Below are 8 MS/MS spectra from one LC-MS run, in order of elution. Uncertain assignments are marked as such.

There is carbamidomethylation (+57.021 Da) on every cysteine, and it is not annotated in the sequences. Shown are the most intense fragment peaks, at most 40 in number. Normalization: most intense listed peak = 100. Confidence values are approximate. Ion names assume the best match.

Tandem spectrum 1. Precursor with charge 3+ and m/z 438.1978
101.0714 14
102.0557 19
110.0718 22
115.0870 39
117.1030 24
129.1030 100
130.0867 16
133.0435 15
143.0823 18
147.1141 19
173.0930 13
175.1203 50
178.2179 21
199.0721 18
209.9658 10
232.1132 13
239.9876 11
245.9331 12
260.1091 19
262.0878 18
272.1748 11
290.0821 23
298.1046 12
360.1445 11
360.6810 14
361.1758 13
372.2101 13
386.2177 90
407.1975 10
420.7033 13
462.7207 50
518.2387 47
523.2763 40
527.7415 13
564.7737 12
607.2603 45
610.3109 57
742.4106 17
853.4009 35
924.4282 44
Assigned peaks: 175.1203 (y(1)) | 272.1748 (y(2)) | 386.2177 (y(4)) | 523.2763 (y(5)) | 610.3109 (y(6)) | 853.4009 (y(8)) | 924.4282 (y(9)) | 462.7207 (y(9)(2+)) | 607.2603 (y(11)(2+)) | 260.1091 (b(2)) | 360.6810 (y(7)-18(2+)) | 361.1758 (y(7)-17(2+)) | 518.2387 (y(10)-18(2+)) | 232.1132 (a(2)) | 262.0878 (internal CE-28) | 290.0821 (internal CE) | 101.0714 (Imm-Q) | 102.0557 (Imm-E) | 110.0718 (Imm-H) | 133.0435 (Imm-C(cam))
Best hit: VCEADQSHGGPR, firm
Precursor mass error: +6.8 ppm
Bond coverage: 9 of 11
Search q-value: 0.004
Specificity: one end was not made by the enzyme

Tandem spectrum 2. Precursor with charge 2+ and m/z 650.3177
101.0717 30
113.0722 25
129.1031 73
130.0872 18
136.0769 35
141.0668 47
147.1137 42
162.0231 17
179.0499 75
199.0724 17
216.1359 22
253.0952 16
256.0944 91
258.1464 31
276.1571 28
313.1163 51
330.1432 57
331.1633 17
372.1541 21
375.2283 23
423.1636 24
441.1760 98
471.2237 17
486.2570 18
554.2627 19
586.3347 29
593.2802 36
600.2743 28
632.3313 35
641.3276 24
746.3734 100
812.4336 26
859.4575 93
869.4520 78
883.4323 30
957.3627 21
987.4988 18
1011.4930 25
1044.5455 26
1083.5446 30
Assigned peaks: 147.1137 (y(1)) | 276.1571 (y(2)) | 375.2283 (y(3)) | 632.3313 (y(5)) | 746.3734 (y(6)) | 859.4575 (y(7)) | 1044.5455 (y(9)) | 141.0668 (b(2)) | 256.0944 (b(3)) | 313.1163 (b(4)) | 441.1760 (b(5)) | 554.2627 (b(6)) | 129.1031 (y(1)-18) | 130.0872 (y(1)-17) | 258.1464 (y(2)-18) | 486.2570 (y(4)-17) | 423.1636 (b(5)-18) | 113.0722 (a(2)) | 372.1541 (internal NEQ) | 471.2237 (internal NEQV) | 101.0717 (Imm-Q)
Best hit: [+26.0157]-GGDGQINEQVEK, good
Precursor mass error: +8.1 ppm
Bond coverage: 9 of 11
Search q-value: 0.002

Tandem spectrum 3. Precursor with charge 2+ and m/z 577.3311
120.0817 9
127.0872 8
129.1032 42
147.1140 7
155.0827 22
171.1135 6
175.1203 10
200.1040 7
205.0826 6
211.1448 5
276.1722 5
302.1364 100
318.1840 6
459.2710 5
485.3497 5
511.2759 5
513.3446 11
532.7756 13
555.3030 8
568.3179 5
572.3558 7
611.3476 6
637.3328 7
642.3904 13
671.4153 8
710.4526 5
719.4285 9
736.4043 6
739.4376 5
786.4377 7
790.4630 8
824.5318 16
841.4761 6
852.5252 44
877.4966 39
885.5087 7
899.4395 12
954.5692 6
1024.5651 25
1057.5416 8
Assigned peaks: 205.0826 (y(2)) | 302.1364 (y(3)) | 513.3446 (b(5)) | 642.3904 (b(6)) | 739.4376 (b(7)) | 852.5252 (b(8)) | 736.4043 (y(7)-18) | 485.3497 (a(5)) | 824.5318 (a(8)) | 568.3179 (precursor-18(2+))
Best hit: KITGIEPLPGE, firm
Precursor mass error: +7.5 ppm
Bond coverage: 5 of 10
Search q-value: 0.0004
Specificity: one end was not made by the enzyme

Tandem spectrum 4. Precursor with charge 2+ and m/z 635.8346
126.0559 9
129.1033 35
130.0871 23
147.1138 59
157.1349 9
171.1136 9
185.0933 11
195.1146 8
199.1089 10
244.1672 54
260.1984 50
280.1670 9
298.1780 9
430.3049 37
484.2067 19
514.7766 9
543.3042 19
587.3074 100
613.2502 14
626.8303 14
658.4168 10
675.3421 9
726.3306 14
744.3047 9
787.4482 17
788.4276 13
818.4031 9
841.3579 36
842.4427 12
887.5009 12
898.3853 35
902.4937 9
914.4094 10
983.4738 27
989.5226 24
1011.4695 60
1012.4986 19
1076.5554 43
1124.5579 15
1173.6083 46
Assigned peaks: 147.1138 (y(1)) | 260.1984 (y(2)) | 430.3049 (y(4)) | 658.4168 (y(6)) | 902.4937 (y(8)) | 989.5226 (y(9)) | 1076.5554 (y(10)) | 1173.6083 (y(11)) | 587.3074 (y(11)(2+)) | 195.1146 (b(2)) | 484.2067 (b(5)) | 613.2502 (b(6)) | 726.3306 (b(7)) | 841.3579 (b(8)) | 898.3853 (b(9)) | 1011.4695 (b(10)) | 1124.5579 (b(11)) | 129.1033 (y(1)-18) | 130.0871 (y(1)-17) | 983.4738 (a(10)) | 626.8303 (precursor-18(2+)) | 171.1136 (internal GI) | 185.0933 (internal PS)
Best hit: PPSSDELDGIIK, firm
Precursor mass error: +7.4 ppm
Bond coverage: 11 of 11
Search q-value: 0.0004
Specificity: one end was not made by the enzyme

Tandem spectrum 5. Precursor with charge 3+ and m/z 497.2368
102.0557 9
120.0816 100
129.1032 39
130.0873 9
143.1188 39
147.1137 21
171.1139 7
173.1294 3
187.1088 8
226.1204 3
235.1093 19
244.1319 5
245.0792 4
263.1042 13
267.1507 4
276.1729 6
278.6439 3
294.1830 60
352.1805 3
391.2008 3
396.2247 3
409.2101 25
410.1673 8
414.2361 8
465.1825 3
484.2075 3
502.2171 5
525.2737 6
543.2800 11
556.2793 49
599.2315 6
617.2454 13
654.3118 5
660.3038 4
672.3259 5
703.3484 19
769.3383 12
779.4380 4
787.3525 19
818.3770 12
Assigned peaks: 147.1137 (y(1)) | 294.1830 (y(2)) | 409.2101 (y(3)) | 556.2793 (y(4)) | 278.6439 (y(4)(2+)) | 703.3484 (y(5)) | 352.1805 (y(5)(2+)) | 818.3770 (y(6)) | 660.3038 (y(10)(2+)) | 171.1139 (b(2)) | 414.2361 (b(4)) | 543.2800 (b(5)) | 672.3259 (b(6)) | 787.3525 (b(7)) | 129.1032 (y(1)-18) | 130.0873 (y(1)-17) | 276.1729 (y(2)-18) | 391.2008 (y(3)-18) | 396.2247 (b(4)-18) | 525.2737 (b(5)-18) | 654.3118 (b(6)-18) | 769.3383 (b(7)-18) | 143.1188 (a(2)) | 235.1093 (internal DF-28) | 244.1319 (internal KD) | 245.0792 (internal DE) | 263.1042 (internal DF) | 410.1673 (internal DFF) | 502.2171 (internal KDEE) | 102.0557 (Imm-E) | 120.0816 (Imm-F)
Best hit: GLKDEEDFFDFK, firm
Precursor mass error: +7.6 ppm
Bond coverage: 9 of 11
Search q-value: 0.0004
Specificity: one end was not made by the enzyme

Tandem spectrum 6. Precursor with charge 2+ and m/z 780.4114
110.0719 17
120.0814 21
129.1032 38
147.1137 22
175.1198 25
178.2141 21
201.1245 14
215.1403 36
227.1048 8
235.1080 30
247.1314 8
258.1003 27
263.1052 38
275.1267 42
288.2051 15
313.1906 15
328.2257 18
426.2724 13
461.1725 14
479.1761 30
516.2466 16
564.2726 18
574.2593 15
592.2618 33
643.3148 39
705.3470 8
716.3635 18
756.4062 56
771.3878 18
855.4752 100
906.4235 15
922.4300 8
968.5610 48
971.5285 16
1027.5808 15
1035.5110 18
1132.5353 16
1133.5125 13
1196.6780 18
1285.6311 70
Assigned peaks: 147.1137 (y(1)) | 643.3148 (y(5)) | 756.4062 (y(6)) | 855.4752 (y(7)) | 968.5610 (y(8)) | 1196.6780 (y(10)) | 263.1052 (b(2)) | 479.1761 (b(4)) | 592.2618 (b(5)) | 705.3470 (b(6)) | 129.1032 (y(1)-18) | 461.1725 (b(4)-18) | 574.2593 (b(5)-18) | 235.1080 (a(2)) | 564.2726 (a(5)) | 120.0814 (Imm-F)
Best hit: DFTDLIVINED[-18.0106]RK, tentative; else DFTDLIVINE[-18.0106]DRK, speculative
Localization is not certain.

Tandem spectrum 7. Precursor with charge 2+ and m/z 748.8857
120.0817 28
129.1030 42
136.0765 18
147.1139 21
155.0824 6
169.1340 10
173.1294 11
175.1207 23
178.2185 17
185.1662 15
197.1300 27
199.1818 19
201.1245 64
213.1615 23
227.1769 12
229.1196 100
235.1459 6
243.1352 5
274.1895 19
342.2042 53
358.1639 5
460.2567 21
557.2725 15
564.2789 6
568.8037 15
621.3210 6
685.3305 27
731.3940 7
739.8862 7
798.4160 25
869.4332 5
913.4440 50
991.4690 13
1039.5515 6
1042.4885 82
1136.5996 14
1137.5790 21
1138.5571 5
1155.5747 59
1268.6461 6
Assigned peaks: 175.1207 (y(1)) | 274.1895 (y(2)) | 460.2567 (y(4)) | 557.2725 (y(5)) | 685.3305 (y(6)) | 798.4160 (y(7)) | 913.4440 (y(8)) | 1042.4885 (y(9)) | 1155.5747 (y(10)) | 1268.6461 (y(11)) | 229.1196 (b(2)) | 342.2042 (b(3)) | 1138.5571 (y(10)-17) | 201.1245 (a(2)) | 739.8862 (precursor-18(2+)) | 199.1818 (internal LL-28) | 227.1769 (internal LL) | 243.1352 (internal LE) | 358.1639 (internal LED)
Best hit: DLLLEDLQD[-18.0106]GEVR, good
Precursor mass error: +3.3 ppm
Bond coverage: 10 of 12
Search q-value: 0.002

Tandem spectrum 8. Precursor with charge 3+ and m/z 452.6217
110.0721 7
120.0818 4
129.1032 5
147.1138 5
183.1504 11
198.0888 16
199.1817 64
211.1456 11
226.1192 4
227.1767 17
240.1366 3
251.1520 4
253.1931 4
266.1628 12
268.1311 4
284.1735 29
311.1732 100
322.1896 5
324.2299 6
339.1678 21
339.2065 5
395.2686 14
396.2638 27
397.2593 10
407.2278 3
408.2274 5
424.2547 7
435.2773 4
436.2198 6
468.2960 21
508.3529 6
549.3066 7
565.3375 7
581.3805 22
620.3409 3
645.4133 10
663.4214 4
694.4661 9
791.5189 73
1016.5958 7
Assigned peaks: 147.1138 (y(1)) | 284.1735 (y(2)) | 397.2593 (y(3)) | 468.2960 (y(4)) | 581.3805 (y(5)) | 694.4661 (y(6)) | 791.5189 (y(7)) | 396.2638 (y(7)(2+)) | 1016.5958 (y(10)) | 227.1767 (b(2)) | 565.3375 (b(6)) | 129.1032 (y(1)-18) | 266.1628 (y(2)-18) | 199.1817 (a(2)) | 183.1504 (internal PL-28) | 211.1456 (internal PL) | 226.1192 (internal GAP) | 251.1520 (internal IH) | 268.1311 (internal LD[-18.0106]G) | 322.1896 (internal AIH) | 324.2299 (internal PLI) | 339.1678 (internal LD[-18.0106]GA) | 339.2065 (internal GAPL) | 395.2686 (internal APLI) | 435.2773 (internal IAIH) | 508.3529 (internal PLIAI) | 645.4133 (internal PLIAIH) | 110.0721 (Imm-H)
Best hit: LLLD[-18.0106]GAPLIAIHK, good
Precursor mass error: +7.1 ppm
Bond coverage: 9 of 12
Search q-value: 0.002

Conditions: Synthetic tryptic peptides representing human proteins were made in pools of about 1,000 peptides and measured by LC-MS/MS. Runs differ by peptide pool and by fragmentation method (HCD, CID, ETD, EThCD), to build a spectral library for deep-learning spectrum prediction. Recorded with HCD fragmentation (instrument: Orbitrap Fusion ETD). Material: synthetic peptides.